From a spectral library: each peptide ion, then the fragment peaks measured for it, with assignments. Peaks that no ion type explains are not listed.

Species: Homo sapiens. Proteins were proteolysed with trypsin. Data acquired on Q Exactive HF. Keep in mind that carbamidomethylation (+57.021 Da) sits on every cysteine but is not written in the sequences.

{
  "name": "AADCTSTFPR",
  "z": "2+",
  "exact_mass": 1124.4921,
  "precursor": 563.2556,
  "mz": [112.087,115.087,120.081,133.043,143.082,158.093,159.077,175.120,187.072,234.091,248.071,255.146,258.110,262.086,272.173,276.066,347.101,419.242,520.291,607.323,690.364,708.370,868.402,965.421,983.429,1054.463],
  "intensity": [84,760,125,478,696,90,134,573,91,52,102,281,253,43,436,164,40,189,287,826,70,999,515,70,614,46],
  "assignment": ["R-NH3 immonium","a2","F immonium","C(cam) immonium","b2","y1-NH3","AD-CO internal","y1","AD internal","CT-CO internal","DC-CO internal","y2-NH3","b3","CT internal","y2","DC internal","ADC internal","y3","y4","y5","y6-H2O","y6","y7","y8-H2O","y8","y9"]
}
P(correct): 0.99